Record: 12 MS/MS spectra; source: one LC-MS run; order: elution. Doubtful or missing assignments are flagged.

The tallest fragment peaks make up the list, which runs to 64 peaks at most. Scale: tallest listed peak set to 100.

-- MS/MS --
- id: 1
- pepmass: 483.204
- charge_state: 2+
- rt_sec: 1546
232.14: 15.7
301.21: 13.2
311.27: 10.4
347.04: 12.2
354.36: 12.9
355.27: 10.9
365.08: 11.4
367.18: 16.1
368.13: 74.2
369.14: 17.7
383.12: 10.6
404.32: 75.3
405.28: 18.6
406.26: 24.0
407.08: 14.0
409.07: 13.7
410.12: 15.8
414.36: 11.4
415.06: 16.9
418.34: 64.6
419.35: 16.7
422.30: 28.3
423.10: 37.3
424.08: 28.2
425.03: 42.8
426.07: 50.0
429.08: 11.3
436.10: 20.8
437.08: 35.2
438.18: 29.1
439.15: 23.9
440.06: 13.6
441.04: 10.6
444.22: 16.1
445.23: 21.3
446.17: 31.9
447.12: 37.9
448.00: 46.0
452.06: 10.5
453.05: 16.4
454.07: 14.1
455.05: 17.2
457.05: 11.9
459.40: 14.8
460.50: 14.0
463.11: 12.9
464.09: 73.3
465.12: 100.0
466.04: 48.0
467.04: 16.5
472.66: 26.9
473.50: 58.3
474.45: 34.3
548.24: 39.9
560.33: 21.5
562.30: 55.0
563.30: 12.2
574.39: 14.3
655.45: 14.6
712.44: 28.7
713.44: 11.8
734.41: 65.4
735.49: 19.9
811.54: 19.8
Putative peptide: AC[Carbamidomethyl]C[Carbamidomethyl]GVPC[Propionamide]K
Chance of being right: 40%
Other possibilities: another sequence or form - 60%
Assigned peaks: 418.34 y3 | 574.39 y5 | 734.41 y6 | 368.13 y6(2+) | 448.00 y7(2+) | 232.14 b2 | 548.24 b5 | 419.35 y3 M+1 | 735.49 y6 M+1

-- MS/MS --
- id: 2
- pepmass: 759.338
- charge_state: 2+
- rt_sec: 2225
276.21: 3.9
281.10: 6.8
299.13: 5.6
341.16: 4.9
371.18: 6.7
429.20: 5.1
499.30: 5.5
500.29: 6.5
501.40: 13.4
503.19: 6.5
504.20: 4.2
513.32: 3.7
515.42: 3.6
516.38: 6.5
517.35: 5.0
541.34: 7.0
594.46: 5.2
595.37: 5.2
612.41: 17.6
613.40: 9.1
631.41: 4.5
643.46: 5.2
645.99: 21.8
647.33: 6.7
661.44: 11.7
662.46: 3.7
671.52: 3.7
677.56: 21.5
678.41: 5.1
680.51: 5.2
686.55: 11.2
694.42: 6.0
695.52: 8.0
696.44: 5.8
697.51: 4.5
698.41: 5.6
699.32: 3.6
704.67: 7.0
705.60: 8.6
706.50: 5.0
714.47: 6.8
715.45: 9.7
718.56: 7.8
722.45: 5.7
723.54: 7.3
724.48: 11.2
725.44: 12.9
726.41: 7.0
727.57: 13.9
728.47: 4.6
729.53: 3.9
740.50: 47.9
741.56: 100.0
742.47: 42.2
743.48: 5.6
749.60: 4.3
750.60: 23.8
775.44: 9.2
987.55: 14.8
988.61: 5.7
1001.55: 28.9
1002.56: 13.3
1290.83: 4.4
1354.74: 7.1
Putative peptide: QVC[Carbamidomethyl]EPENPC[Carbamidomethyl]KD[Methyl]K
Chance of being right: 80%
Other possibilities: QVC[Carbamidomethyl]EPENPC[Carbamidomethyl]K[Methyl]DK - 5%
Too few site-determining ions to place the modification firmly.
Assigned peaks under the best match: 276.21 y2 | 661.44 y5 | 775.44 y6 | 1001.55 y8 | 501.40 y8(2+) | 645.99 y10(2+) | 695.52 y11(2+) | 643.46 y5-H2O | 371.18 b3-NH3 | 499.30 b4-H2O | 500.29 b4-NH3 | 725.44 b6-H2O | 1354.74 b11-NH3 | 715.45 a6 | 686.55 b11(2+) or y11-H2O(2+) | 750.60 precursor-H2O(2+) | 662.46 y5 M+1 | 1002.56 y8 M+1

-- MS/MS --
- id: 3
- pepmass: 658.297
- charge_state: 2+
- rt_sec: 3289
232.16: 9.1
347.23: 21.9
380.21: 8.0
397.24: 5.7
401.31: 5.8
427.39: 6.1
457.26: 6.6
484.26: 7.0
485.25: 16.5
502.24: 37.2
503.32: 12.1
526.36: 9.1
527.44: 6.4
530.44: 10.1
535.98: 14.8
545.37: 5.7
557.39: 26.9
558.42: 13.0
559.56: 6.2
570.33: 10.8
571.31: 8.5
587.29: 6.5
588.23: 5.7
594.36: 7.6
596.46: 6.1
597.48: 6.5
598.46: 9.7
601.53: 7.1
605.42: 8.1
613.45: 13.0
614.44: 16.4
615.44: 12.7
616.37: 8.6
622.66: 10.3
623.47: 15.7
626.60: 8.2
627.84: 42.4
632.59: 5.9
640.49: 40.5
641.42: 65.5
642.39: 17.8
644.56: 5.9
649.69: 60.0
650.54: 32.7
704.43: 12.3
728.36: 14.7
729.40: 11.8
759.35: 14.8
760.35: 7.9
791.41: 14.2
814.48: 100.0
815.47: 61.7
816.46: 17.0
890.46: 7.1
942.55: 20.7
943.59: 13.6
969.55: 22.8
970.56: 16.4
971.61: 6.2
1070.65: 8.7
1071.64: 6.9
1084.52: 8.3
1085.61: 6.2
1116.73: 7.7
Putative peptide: AC[Propionamide]QGAPC[Carbamidomethyl]PIDGR
Chance of being right: 70%
Other possibilities: another sequence or form - 30%
Assigned peaks: 232.16 y2 | 347.23 y3 | 557.39 y5 | 814.48 y7 | 942.55 y9 | 1070.65 y10 | 535.98 y10(2+) | 502.24 b5 | 759.35 b7 | 969.55 b9 | 1084.52 b10 | 484.26 b5-H2O | 485.25 b5-NH3 | 649.69 precursor-H2O(2+) | 503.32 b5 M+1 | 558.42 y5 M+1 | 760.35 b7 M+1 | 815.47 y7 M+1 | 943.59 y9 M+1 | 970.56 b9 M+1 | 1071.64 y10 M+1 | 1085.61 b10 M+1

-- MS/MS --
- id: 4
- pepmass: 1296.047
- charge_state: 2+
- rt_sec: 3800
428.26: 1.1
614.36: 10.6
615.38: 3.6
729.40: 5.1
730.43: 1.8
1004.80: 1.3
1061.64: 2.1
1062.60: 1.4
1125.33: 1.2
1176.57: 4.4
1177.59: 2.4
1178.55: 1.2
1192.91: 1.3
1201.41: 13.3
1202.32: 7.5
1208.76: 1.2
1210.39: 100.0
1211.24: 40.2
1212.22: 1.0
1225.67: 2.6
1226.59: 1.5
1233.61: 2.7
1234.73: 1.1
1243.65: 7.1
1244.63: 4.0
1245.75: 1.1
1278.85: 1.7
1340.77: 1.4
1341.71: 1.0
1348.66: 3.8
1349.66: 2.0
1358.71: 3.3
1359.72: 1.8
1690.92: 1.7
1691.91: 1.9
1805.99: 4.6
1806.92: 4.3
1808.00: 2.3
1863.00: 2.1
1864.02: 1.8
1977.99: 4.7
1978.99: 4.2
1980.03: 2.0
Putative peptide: no confident match

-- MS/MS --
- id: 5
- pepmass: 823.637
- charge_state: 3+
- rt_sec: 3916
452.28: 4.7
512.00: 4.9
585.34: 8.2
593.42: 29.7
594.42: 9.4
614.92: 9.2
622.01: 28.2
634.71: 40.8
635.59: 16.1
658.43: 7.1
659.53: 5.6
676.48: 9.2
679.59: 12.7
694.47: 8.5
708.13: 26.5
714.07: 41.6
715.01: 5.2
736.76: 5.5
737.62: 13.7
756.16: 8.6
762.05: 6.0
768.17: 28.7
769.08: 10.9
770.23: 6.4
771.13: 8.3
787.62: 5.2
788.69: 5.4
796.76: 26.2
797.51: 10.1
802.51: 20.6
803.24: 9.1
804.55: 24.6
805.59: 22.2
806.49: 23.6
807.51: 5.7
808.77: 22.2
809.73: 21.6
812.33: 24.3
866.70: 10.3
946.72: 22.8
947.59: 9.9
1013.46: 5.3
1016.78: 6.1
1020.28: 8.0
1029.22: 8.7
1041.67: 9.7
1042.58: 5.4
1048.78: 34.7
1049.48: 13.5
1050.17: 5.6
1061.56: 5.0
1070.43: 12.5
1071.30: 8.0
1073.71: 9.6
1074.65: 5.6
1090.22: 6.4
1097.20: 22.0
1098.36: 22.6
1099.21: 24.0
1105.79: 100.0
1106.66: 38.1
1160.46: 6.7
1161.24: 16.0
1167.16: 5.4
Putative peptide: C[Carbamidomethyl]VNGM[Oxidation]C[Carbamidomethyl]VC[Carbamidomethyl]DDGYTGED[Methyl]C[Carbamidomethyl]RDR
Chance of being right: 25%
Other possibilities: C[Carbamidomethyl]VNGM[Oxidation]C[Carbamidomethyl]VC[Carbamidomethyl]DDGYTGE[Methyl]DC[Carbamidomethyl]RDR - 20%; C[Carbamidomethyl]VNGM[Oxidation]C[Carbamidomethyl]VC[Carbamidomethyl]DDGYTGEDC[Carbamidomethyl]R[Methyl]DR - 20%; C[Carbamidomethyl]VNGM[Oxidation]C[Carbamidomethyl]VC[Carbamidomethyl]DDGYTGEDC[Carbamidomethyl]RD[Methyl]R - 20%; another sequence or form - 15%
Too few site-determining ions to place the modification firmly.
Assigned peaks under the best match: 593.42 y9(2+) | 622.01 y10(2+) | 679.59 y11(2+) | 736.76 y12(2+) | 866.70 y14(2+) | 946.72 y15(2+) | 1048.78 y17(2+) | 1105.79 y18(2+) | 737.62 y18(3+) | 803.24 b14(2+)

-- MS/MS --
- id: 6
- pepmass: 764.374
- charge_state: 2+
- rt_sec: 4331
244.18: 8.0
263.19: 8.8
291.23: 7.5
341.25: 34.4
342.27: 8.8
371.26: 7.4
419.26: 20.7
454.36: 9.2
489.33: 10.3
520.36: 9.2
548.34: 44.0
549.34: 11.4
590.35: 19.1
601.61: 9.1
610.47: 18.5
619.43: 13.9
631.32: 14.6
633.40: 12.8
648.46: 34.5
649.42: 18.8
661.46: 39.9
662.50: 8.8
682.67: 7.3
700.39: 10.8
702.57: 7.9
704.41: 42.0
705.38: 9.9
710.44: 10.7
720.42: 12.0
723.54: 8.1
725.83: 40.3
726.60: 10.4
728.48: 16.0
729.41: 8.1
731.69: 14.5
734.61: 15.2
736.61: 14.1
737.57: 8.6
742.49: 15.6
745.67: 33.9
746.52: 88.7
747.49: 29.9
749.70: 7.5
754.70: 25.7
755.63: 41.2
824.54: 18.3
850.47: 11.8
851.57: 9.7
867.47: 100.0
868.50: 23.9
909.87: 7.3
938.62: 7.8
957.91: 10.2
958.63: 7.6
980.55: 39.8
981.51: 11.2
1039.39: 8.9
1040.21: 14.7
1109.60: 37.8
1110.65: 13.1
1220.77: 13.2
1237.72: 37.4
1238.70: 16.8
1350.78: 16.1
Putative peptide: no peptide assigned

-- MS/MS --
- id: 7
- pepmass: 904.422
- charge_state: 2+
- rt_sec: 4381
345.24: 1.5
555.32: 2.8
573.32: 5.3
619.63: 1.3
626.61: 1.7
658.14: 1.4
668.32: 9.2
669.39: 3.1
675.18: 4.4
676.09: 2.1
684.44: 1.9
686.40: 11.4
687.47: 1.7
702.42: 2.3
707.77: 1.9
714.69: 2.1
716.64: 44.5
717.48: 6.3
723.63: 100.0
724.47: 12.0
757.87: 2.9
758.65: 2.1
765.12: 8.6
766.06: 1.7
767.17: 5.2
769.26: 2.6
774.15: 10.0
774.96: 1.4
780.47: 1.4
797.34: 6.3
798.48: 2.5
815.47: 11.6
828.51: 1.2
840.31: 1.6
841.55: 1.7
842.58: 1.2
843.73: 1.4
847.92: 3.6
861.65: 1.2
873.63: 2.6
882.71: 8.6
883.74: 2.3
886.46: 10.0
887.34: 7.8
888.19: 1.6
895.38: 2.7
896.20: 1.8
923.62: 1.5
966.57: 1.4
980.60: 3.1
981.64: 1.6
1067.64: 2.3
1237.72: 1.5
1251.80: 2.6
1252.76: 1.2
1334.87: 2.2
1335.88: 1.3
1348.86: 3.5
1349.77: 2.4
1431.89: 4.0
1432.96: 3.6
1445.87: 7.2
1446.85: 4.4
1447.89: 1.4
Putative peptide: C[Carbamidomethyl]TTPPPSSGPTYQC[Propionamide]LK
Chance of being right: 40%
Other possibilities: another sequence or form - 60%
Assigned peaks: 980.60 y8 | 1067.64 y9 | 1251.80 y11 | 1348.86 y12 | 675.18 y12(2+) | 1445.87 y13 | 723.63 y13(2+) | 774.15 y14(2+) | 765.12 y14-H2O(2+) | 815.47 y15-H2O(2+) | 981.64 y8 M+1 | 1252.76 y11 M+1 | 1349.77 y12 M+1 | 1446.85 y13 M+1

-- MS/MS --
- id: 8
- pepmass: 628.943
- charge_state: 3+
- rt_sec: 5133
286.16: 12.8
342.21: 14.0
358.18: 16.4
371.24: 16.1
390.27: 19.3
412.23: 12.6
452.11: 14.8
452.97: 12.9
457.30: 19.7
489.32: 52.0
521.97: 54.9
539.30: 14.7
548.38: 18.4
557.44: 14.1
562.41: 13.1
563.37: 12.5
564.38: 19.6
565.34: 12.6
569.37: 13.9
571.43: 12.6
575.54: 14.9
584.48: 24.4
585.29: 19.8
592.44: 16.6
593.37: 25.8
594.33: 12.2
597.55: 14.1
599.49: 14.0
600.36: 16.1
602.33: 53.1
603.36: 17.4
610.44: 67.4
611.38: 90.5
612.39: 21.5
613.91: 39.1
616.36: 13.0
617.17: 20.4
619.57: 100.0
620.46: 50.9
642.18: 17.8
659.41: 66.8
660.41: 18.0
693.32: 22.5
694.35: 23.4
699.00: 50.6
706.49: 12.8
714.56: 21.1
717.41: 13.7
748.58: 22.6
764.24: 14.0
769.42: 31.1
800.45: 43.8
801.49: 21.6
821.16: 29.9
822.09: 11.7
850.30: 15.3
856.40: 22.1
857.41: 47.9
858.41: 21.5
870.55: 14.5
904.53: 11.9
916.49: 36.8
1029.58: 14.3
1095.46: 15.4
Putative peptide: GGC[Carbamidomethyl]QAQDYTGGMGIVN[Deamidated]GAK
Chance of being right: 85%
Other possibilities: another sequence or form - 15%
Assigned peaks: 390.27 y4 | 489.32 y5 | 659.41 y7 | 904.53 y10 | 706.49 y14(2+) | 717.41 b7 | 1095.46 b11 | 548.38 b11(2+) | 613.91 b12(2+) | 699.00 b14(2+) | 748.58 b15(2+) | 602.33 y6 or b6 | 660.41 y7 M+1

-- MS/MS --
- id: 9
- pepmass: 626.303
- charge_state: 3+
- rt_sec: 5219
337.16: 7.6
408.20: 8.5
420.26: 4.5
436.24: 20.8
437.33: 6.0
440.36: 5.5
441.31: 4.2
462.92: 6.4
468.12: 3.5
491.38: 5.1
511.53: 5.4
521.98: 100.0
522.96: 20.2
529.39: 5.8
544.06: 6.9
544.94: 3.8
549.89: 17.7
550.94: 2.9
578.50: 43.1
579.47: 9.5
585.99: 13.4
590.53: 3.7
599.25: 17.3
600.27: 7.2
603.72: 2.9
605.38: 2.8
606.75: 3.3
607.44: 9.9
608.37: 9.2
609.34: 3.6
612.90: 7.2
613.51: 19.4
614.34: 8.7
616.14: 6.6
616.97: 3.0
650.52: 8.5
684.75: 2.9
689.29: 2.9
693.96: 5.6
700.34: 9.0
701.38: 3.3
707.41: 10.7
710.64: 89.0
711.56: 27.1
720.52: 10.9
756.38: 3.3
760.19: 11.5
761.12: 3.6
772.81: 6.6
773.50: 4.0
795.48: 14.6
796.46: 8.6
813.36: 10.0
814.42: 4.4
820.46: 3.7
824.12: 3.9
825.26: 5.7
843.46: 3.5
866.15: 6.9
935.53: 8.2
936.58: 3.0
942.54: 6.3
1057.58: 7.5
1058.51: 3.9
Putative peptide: no reliable match

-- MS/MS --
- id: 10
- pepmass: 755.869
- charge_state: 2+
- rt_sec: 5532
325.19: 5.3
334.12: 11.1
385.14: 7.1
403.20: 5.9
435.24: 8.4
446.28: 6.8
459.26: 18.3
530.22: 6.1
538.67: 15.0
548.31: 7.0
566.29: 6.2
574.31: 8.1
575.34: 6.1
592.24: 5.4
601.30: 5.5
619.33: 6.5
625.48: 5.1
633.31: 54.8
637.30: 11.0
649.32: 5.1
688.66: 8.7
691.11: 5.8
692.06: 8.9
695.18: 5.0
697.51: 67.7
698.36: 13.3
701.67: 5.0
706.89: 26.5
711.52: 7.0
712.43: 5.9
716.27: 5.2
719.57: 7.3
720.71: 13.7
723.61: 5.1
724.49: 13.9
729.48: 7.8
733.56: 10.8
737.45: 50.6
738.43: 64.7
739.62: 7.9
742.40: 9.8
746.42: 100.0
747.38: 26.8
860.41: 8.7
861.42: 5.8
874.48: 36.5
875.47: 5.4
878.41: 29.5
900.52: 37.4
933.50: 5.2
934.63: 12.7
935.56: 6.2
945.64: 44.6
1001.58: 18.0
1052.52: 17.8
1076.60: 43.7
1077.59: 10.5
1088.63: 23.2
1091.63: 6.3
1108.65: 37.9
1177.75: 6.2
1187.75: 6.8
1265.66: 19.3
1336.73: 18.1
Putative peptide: SSEVYAQLC[Propionamide]NVAR
Chance of being right: 90%
Assigned peaks: 459.26 y4 | 633.31 y5 | 746.42 y6 | 874.48 y7 | 945.64 y8 | 1108.65 y9 | 1336.73 y11 | 403.20 b4 | 566.29 b5 | 637.30 b6 | 878.41 b8 | 1052.52 b9 | 1265.66 b11 | 729.48 y6-NH3 | 1091.63 y9-NH3 | 385.14 b4-H2O | 548.31 b5-H2O | 619.33 b6-H2O | 860.41 b8-H2O | 875.47 y7 M+1

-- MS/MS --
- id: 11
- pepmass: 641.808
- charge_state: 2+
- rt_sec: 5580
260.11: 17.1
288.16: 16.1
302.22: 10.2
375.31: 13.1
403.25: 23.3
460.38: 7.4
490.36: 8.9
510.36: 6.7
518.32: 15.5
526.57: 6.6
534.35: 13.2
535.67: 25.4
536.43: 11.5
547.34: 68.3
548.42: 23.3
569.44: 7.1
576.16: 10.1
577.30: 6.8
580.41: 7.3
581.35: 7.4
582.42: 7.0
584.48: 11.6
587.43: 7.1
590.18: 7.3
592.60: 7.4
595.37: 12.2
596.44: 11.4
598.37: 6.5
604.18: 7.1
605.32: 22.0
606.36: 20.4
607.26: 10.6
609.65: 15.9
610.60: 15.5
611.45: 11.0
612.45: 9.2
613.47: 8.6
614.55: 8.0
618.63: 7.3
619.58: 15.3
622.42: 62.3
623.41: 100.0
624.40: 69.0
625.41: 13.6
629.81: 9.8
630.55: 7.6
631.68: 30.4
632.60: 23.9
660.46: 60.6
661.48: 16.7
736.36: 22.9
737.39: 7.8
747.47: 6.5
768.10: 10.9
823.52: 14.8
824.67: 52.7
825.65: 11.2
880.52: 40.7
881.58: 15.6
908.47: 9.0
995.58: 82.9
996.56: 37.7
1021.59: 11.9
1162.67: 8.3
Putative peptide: C[Propionamide]LDGYIGDSIR
Chance of being right: 70%
Other possibilities: another sequence or form - 30%
Assigned peaks: 375.31 y3 | 490.36 y4 | 547.34 y5 | 660.46 y6 | 823.52 y7 | 880.52 y8 | 995.58 y9 | 288.16 b2 | 403.25 b3 | 460.38 b4 | 623.41 b5 | 736.36 b6 | 908.47 b8 | 605.32 b5-H2O | 260.11 a2 | 595.37 a5 | 548.42 y5 M+1 | 661.48 y6 M+1 | 737.39 b6 M+1 | 881.58 y8 M+1 | 996.56 y9 M+1

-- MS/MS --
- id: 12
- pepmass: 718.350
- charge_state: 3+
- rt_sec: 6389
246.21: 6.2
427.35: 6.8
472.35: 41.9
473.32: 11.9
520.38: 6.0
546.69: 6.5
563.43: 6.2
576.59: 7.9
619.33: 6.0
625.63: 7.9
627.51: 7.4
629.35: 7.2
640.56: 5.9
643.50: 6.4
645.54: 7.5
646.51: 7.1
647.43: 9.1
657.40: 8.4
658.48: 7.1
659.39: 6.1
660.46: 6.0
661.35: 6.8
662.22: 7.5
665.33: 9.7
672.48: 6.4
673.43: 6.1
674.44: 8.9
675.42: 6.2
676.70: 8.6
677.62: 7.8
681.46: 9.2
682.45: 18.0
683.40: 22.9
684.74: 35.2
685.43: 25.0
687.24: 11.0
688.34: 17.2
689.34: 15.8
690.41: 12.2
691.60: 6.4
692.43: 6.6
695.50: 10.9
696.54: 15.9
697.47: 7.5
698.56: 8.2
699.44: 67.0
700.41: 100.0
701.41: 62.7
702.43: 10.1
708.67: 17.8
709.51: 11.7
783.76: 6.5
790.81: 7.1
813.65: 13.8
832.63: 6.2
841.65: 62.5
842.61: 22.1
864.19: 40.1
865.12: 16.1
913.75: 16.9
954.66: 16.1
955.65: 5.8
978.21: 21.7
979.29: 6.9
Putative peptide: no peptide assigned

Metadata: Species sampled: Homo sapiens. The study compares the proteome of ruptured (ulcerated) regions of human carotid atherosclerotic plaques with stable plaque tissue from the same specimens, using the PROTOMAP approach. Sample details: material: carotid atherosclerotic plaque tissue; clinical group: carotid atherosclerosis; method: SDS-PAGE in-gel tryptic digest, label-free LC-MS/MS; fraction: gel band 2. Cleaved with trypsin. MS/MS fragmentation: CID. Fragments were measured at unit resolution, so match them within 0.5 m/z.